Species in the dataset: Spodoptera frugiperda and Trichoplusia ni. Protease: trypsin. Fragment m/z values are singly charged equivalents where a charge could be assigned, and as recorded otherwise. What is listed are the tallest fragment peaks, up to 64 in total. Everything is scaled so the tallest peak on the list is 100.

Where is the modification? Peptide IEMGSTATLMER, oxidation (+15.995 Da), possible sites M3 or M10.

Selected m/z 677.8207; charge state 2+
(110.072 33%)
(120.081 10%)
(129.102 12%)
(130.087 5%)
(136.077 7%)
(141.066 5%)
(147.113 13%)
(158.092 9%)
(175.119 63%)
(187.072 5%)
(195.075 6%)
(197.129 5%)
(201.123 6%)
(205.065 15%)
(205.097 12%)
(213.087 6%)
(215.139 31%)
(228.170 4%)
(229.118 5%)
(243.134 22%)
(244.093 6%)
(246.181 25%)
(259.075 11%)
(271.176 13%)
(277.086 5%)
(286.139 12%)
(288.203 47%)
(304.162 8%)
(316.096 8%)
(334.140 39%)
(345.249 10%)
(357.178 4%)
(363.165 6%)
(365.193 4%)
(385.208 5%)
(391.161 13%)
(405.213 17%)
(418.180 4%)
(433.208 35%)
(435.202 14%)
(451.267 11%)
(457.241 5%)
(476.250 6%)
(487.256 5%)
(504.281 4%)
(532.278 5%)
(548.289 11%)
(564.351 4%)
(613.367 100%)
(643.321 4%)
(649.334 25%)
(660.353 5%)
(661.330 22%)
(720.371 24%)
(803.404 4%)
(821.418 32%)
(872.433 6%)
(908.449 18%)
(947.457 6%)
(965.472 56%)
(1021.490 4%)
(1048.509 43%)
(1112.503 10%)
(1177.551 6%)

Site = M3; peptide = IEM[Oxidation]GSTATLMER. Localization to M3 is in line with y5 at 649.334, y7 at 821.418 and y9 at 965.472; localization to M10 is not.

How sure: 99%
Fragment assignments: 175.119 = y1, 304.162 = y2, 435.202 = y3, 548.289 = y4, 649.334 = y5, 720.371 = y6, 821.418 = y7, 908.449 = y8, 965.472 = y9, 1112.503 = y10, 243.134 = b2, 158.092 = y1-NH3, 418.180 = y3-NH3, 803.404 = y7-H2O, 947.457 = y9-H2O, 1048.509 = y10-CH4SO, 1177.551 = y11-CH4SO, 215.139 = a2